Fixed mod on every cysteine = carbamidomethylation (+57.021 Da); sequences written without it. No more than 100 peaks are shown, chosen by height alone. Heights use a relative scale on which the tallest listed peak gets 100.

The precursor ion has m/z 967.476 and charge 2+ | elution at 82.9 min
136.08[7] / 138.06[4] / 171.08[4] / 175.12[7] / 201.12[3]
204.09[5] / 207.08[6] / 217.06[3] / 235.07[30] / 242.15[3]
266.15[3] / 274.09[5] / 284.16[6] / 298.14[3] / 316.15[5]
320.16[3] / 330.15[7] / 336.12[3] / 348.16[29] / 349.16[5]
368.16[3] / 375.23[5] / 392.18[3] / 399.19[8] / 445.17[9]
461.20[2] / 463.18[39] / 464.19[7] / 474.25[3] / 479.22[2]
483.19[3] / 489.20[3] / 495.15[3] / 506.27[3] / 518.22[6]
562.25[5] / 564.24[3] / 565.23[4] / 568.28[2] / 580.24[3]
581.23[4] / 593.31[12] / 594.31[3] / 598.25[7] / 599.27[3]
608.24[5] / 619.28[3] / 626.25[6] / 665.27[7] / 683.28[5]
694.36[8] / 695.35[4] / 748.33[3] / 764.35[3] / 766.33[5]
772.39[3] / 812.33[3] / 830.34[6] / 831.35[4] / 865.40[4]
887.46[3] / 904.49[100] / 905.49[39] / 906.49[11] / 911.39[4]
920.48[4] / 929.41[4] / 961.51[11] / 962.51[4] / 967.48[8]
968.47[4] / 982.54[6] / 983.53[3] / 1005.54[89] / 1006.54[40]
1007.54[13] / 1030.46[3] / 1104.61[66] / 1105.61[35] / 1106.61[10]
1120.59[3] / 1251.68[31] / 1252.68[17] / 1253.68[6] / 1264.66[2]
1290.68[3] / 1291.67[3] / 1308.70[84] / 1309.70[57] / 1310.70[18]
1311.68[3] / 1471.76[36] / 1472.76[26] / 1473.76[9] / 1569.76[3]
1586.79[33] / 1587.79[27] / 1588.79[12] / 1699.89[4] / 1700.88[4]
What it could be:
1. M[+15.9949]SLDYGFVTPLTSMSIR | high
Calculated mass: 1932.9325 Da; Organism: Homo sapiens; Termini: one end was not made by the enzyme
Marked peaks: 136.08 [imm(Y)] | 171.08 [b2-CH4SO+] | 175.12 [y1+] | 201.12 [int. SL] | 207.08 [a2+] | 217.06 [b2-H2O+] | 235.07 [b2+] | 284.16 [b3-CH4SO+] | 298.14 [int. SLD-H2O] | 316.15 [int. SLD] | 320.16 [a3+] | 330.15 [b3-H2O+] | 336.12 [int. DYG] | 348.16 [b3+] | 349.16 [b3+ isotope] | 368.16 [int. YGF] | 375.23 [y3+] | 392.18 [int. LDY] | 399.19 [b4-CH4SO+] | 445.17 [b4-H2O+] | 463.18 [b4+] | 464.19 [b4+ isotope] | 479.22 [int. SLDY] | 483.19 [int. DYGF] | 506.27 [y4+] | 562.25 [b5-CH4SO+] | 593.31 [y5+] | 594.31 [y5+ isotope] | 598.25 [a5+] | 608.24 [b5-H2O+] | 626.25 [b5+] | 694.36 [y6+] | 695.35 [y6+ isotope] | 812.33 [b7-H2O+] | 830.34 [b7+] | 831.35 [b7+ isotope] | 865.40 [b8-CH4SO+] | 887.46 [y8-NH3+] | 904.49 [y8+] | 905.49 [y8+ isotope] | 906.49 [y8+ 2nd isotope] | 911.39 [b8-H2O+] | 929.41 [b8+] | 967.48 [parent++] | 1005.54 [y9+] | 1006.54 [y9+ isotope] | 1007.54 [y9+ 2nd isotope] | 1030.46 [b9+] | 1104.61 [y10+] | 1105.61 [y10+ isotope] | 1106.61 [y10+ 2nd isotope] | 1251.68 [y11+] | 1252.68 [y11+ isotope] | 1253.68 [y11+ 2nd isotope] | 1290.68 [y12-H2O+] | 1291.67 [y12-H2O+ isotope] | 1308.70 [y12+] | 1309.70 [y12+ isotope] | 1310.70 [y12+ 2nd isotope] | 1471.76 [y13+] | 1472.76 [y13+ isotope] | 1473.76 [y13+ 2nd isotope] | 1569.76 [y14-NH3+] | 1586.79 [y14+] | 1587.79 [y14+ isotope] | 1588.79 [y14+ 2nd isotope]

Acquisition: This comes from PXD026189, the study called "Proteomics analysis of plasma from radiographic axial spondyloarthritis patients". The origin of the sample is Homo sapiens. Sample conditions: material: depleted plasma; time: baseline; treatment: none (pre-treatment); clinical group: axial spondyloarthritis, responder. Digestion was done with trypsin. The spectra were recorded on Q Exactive HF.